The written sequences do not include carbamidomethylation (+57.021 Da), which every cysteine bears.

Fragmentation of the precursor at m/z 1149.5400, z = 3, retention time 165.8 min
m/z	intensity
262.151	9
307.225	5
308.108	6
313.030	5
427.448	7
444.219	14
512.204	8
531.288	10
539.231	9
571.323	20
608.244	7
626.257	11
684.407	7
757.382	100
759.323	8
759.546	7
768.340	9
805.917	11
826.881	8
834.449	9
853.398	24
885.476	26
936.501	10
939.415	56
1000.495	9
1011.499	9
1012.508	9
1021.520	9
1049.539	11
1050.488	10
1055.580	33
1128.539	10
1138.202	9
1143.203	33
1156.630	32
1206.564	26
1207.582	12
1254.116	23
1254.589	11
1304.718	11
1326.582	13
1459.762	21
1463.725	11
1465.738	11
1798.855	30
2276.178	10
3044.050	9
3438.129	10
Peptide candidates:
1. EGSTHNWQHITDQIGMFCFTGLKPEQVER at M+1: 85%
2. something unlisted: 15%
Formula: C150H225N43O47S2 | Matched intensity: 45% | Backbone bonds with an ion: 11 of 28 | Measured neutral mass: 3445.598 Da (M+1 peak) | Residues the ladder does not order: E1-H5, W7-H9, T11-I14, G15-F17, C18-F19, G21-L22, P24-E25, Q26-R29
Ions assigned: {"308.108": "internal-FC", "512.204": "b5", "531.288": "y4", "539.231": "b9++", "608.244": "b6-H2O", "626.257": "b6", "757.382": "y6", "759.323": "b13-NH3++", "885.476": "y7", "1011.499": "y17-H2O++", "1055.580": "y9", "1128.539": "y19++", "1143.203": "prec-H2O+++", "1156.630": "y10", "1463.725": "y12", "1798.855": "y15"}

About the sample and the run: Sample organism: Homo sapiens. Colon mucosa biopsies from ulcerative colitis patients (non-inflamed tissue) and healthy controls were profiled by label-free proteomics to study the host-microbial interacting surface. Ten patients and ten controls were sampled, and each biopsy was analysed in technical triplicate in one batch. Experimental condition: material: colon mucosa biopsy (sigmoid); clinical group: healthy control; method: nanoLC C18, Q Exactive Plus, positive DDA, label-free. Proteolytic enzyme: trypsin. Ions fragmented via HCD.